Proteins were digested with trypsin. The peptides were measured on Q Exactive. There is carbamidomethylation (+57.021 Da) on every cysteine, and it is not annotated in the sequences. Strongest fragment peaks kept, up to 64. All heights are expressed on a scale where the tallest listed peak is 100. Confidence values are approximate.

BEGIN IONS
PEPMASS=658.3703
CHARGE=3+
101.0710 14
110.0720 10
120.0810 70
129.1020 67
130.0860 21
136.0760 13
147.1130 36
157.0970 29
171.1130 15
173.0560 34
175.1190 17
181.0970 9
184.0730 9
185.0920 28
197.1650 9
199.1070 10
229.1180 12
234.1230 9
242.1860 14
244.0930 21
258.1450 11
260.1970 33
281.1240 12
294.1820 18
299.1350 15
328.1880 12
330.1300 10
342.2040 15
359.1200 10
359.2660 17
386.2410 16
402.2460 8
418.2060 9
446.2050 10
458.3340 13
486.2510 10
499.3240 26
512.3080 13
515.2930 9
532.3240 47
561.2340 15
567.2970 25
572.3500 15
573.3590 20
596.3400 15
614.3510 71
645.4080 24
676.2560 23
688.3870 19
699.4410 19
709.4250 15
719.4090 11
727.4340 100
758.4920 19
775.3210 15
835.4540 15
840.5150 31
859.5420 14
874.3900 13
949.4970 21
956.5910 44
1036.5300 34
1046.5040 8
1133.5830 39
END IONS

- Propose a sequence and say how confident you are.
  KSAVLDLIPSNFDDVVLK
Confidence: high, 99%

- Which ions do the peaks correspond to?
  [(147.1130, "y1"), (260.1970, "y2"), (359.2660, "y3"), (458.3340, "y4"), (573.3590, "y5"), (688.3870, "y6"), (835.4540, "y7"), (949.4970, "y8"), (1036.5300, "y9"), (1133.5830, "y10"), (567.2970, "y10^2"), (386.2410, "b4"), (499.3240, "b5"), (614.3510, "b6"), (727.4340, "b7"), (840.5150, "b8"), (129.1020, "y1-18"), (130.0860, "y1-17"), (242.1860, "y2-18"), (199.1070, "b2-17"), (596.3400, "b6-18"), (709.4250, "b7-18"), (699.4410, "a7"), (157.0970, "internal PS-28"), (171.1130, "internal AV"), (185.0920, "internal PS"), (229.1180, "internal LD"), (258.1450, "internal SAV"), (281.1240, "internal PSN-18"), (299.1350, "internal PSN"), (328.1880, "internal VLD"), (330.1300, "internal DDV"), (342.2040, "internal LDL"), (446.2050, "internal PSNF"), (561.2340, "internal PSNFD"), (676.2560, "internal PSNFDD"), (120.0810, "F immonium")]

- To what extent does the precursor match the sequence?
  The deviation from the calculated m/z of 658.3700 is +0.5 ppm.

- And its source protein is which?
  Protein disulfide-isomerase erp38 (erp38, Q92249), residues 19 to 36.